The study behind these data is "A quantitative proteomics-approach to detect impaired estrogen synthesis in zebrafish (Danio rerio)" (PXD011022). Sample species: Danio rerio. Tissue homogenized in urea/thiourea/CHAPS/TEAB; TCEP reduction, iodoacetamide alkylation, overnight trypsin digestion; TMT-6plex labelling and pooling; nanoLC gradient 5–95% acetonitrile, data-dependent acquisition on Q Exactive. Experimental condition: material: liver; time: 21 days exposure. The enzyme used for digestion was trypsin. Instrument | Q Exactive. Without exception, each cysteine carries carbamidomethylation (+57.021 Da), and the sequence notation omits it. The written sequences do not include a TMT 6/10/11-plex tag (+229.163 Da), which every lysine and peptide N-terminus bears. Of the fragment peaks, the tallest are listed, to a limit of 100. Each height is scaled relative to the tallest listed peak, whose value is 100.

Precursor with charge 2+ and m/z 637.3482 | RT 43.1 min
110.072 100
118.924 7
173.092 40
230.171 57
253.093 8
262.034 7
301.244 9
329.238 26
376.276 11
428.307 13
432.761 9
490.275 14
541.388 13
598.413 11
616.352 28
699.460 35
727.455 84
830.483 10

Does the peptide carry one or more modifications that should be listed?
The answer is no.

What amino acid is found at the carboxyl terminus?
Y (tyrosine).

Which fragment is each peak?
  329.238 b1 +V
  428.307 b2 +V
  541.388 b3 +L
  598.413 b4 +G
  727.455 b5 +E
  432.761 b6(2+) +H
  490.275 b7(2+) +D
  301.244 a1
  699.460 a5
  253.093 int. HD
  110.072 imm. H
  230.171 cleaved tag

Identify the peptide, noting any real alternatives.
VVLGEHDIY (99%)

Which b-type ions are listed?
b1, b2, b3, b4, b5, b6 and b7.

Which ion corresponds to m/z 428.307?
The peak at m/z 428.307 is b2: the first 2 residues (VV), charge 1+.

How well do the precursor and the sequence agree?
Calculated m/z: 637.3531; error: -7.7 ppm.